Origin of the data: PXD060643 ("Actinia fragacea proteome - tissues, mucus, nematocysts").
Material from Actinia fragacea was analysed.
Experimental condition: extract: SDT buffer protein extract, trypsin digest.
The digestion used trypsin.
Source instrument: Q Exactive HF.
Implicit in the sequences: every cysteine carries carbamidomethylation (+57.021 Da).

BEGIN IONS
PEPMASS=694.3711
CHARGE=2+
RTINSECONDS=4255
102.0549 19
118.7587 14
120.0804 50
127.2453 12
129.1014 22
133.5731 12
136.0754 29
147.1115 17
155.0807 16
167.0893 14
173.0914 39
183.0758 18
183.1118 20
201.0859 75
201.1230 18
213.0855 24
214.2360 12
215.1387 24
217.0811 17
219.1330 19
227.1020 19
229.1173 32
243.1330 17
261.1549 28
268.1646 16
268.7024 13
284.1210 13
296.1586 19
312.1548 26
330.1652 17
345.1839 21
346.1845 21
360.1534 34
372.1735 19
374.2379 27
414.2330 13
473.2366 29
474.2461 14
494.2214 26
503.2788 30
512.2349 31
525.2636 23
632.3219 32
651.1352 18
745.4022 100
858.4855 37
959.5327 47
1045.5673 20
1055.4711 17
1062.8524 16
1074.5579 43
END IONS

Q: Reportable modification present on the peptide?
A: No, there is none to report.

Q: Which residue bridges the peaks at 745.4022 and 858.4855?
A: gap=113.0833; residue=leucine or isoleucine (L/I); residue mass=113.0841

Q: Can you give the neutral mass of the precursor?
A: The value is 1386.728 Da, the product of (m/z − 1.00728) and 2.

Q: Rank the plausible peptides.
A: {"EALDTILEELNK": "99%"}

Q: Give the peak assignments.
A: a1 = 102.05, y1-18 = 129.10, y1 = 147.11, a2 = 173.09, b2-18 = 183.08, b2 = 201.09, LD-28 internal = 201.12, TI internal = 215.14, DT internal = 217.08, LD internal = 229.12, LE internal = 243.13, y2 = 261.15, b3-18 = 296.16, LDT-18 internal = 312.15, LDT internal = 330.17, LEE internal = 372.17, y3 = 374.24, y4 = 503.28, b5-18 = 512.23, y5 = 632.32, y6 = 745.40, y7 = 858.49, y8 = 959.53, y9 = 1074.56